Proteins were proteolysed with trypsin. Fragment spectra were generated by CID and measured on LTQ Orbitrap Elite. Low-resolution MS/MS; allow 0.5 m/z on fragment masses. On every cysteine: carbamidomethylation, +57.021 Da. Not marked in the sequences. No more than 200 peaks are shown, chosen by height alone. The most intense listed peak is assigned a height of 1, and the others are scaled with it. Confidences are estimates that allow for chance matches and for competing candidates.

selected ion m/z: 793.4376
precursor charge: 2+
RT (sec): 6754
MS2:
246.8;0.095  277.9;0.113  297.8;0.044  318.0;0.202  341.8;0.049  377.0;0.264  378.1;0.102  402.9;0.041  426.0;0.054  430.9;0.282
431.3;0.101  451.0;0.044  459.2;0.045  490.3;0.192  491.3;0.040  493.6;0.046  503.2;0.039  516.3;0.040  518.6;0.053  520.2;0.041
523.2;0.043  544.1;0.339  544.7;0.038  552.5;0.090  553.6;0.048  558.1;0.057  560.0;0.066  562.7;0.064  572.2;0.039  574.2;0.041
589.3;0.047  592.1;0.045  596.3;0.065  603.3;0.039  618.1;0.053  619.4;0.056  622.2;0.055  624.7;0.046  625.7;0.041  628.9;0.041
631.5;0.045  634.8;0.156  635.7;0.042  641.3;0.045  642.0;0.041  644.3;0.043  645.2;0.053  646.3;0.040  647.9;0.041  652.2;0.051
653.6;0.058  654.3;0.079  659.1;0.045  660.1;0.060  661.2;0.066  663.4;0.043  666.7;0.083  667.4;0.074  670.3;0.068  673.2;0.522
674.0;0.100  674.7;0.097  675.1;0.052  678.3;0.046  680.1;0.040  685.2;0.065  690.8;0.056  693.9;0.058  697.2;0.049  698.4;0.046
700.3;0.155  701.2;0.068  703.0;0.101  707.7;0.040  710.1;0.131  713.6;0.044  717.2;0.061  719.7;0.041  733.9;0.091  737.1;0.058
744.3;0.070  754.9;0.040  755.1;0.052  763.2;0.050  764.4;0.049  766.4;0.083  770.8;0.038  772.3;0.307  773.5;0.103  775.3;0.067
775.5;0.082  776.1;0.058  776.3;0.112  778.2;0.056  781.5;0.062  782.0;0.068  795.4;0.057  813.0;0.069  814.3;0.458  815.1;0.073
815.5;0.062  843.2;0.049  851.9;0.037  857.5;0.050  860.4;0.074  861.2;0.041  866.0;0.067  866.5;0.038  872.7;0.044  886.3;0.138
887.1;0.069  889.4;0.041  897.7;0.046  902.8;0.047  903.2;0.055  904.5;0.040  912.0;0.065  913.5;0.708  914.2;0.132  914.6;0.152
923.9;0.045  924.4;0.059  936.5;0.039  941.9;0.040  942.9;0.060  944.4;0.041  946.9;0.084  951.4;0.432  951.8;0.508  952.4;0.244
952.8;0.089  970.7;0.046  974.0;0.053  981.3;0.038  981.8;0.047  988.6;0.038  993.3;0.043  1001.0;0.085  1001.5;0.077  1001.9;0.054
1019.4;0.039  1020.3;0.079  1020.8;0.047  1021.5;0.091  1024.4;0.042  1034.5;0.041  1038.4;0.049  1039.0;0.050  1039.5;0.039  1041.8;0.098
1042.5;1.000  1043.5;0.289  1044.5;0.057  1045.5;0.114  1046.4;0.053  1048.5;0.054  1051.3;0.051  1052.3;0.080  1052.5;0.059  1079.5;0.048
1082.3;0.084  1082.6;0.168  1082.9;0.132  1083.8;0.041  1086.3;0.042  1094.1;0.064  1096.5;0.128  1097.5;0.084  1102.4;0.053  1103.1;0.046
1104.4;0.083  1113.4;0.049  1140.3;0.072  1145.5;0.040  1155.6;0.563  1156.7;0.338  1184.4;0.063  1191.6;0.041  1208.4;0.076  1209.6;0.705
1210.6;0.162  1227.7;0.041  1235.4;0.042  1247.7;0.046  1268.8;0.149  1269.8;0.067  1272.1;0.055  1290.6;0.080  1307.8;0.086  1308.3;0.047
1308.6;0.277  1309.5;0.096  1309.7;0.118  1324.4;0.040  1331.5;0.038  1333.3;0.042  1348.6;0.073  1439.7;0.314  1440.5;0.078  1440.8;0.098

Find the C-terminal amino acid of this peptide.
That is lysine (K).

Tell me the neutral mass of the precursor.
M = (m/z − 1.00728) × 2 = 1584.861 Da.

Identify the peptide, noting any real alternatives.
DMALLEVNPLIVMK (confidence 99%)

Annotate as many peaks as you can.
277.9,y2 +MK
377.0,y3 +V
490.3,y4 +I
603.3,y5 +L
700.3,y6 +P
814.3,y7 +N
913.5,y8 +V
1042.5,y9 +E
1155.6,y10 +L
1268.8,y11 +L
634.8,y11 2+
246.8,b2 +DM
318.0,b3 +A
544.1,b5 +LL
673.2,b6 +E
772.3,b7 +V
886.3,b8 +N
1096.5,b10 +PL
1209.6,b11 +I
1308.6,b12 +V
1439.7,b13 +M
1079.5,b10-NH3
1290.6,b12-H2O
645.2,a6
491.3,y4 isotope
701.2,y6 isotope
773.5,b7 isotope
815.1,y7 isotope
887.1,b8 isotope
1043.5,y9 isotope
1097.5,b10 isotope
1156.7,y10 isotope
1210.6,b11 isotope
1269.8,y11 isotope
1309.5,b12 isotope

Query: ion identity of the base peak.
m/z: 1042.5 | Ion: y9 | Description: the last 9 residues (EVNPLIVMK), charge 1+